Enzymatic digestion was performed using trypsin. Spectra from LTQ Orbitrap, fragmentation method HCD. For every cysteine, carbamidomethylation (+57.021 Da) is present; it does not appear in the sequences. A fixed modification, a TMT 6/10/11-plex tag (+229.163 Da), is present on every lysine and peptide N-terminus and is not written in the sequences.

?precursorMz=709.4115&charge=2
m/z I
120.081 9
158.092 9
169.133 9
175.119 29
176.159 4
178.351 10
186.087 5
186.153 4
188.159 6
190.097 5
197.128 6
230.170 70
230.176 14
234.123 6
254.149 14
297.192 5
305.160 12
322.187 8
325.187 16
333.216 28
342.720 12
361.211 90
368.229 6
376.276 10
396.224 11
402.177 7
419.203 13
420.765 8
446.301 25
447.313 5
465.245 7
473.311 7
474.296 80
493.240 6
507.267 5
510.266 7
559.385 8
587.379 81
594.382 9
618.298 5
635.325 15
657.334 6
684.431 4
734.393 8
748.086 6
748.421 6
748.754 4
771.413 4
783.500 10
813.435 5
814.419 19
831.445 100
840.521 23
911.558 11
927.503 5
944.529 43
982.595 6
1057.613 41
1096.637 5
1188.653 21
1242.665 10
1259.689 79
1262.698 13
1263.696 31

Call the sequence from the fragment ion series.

At charge 2+, a precursor m/z of 709.4115 gives a neutral mass of 1416.808 Da.

We read the y series from the C-terminus, starting from water plus a proton (19.018):
y1 175.119: +156.101 = R
y2 322.187: +147.068 = F
y4 507.267: +185.080 = a gap (could be A + N, or G + Q, in either order)
y? 635.325: +128.058 = a gap (could be Q, or A + G, in either order)
y? 734.393: +99.068 = V
y? 831.445: +97.052 = P
y? 944.529: +113.084 = L/I
y? 1057.613: +113.084 = L/I
What is left from the last y ion to MH+: 360.20 = M with the terminal +229.16

b ions in order from the N-terminus, measured from a proton (1.007):
b1 361.211: +360.204 = M with the terminal +229.16
b2 474.296: +113.085 = L/I
b3 587.379: +113.083 = L/I
b4 684.431: +97.052 = P
b5 783.500: +99.069 = V
b6 840.521: +57.021 = G
b7 911.558: +71.037 = A
b8 982.595: +71.037 = A
b9 1096.637: +114.042 = N
MH+ less water exceeds the last b ion by 303.17, corresponding to a gap (could be F + R, in either order)

MILPVGAANFR matches; calculated mass 1416.811 Da. The masses do not tell L from I, so that choice is not read from the ladders.

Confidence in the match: 99%
Peak labels:
120.08 → immonium F
158.09 → y1-NH3
169.13 → PV-CO internal
175.12 → y1
186.09 → AN internal
197.13 → PV internal
230.17 → intact tag
254.15 → PVG internal
305.16 → y2-NH3
322.19 → y2
325.19 → PVGA internal
333.22 → a1
361.21 → b1
396.22 → PVGAA internal
419.20 → y3-NH3
446.30 → a2
474.30 → b2
507.27 → y4
510.27 → PVGAAN internal
559.39 → a3
587.38 → b3
618.30 → y6-NH3
635.33 → y6
684.43 → b4
734.39 → y7
783.50 → b5
814.42 → y8-NH3
831.45 → y8
840.52 → b6
911.56 → b7
927.50 → y9-NH3
944.53 → y9
982.60 → b8
1057.61 → y10
1096.64 → b9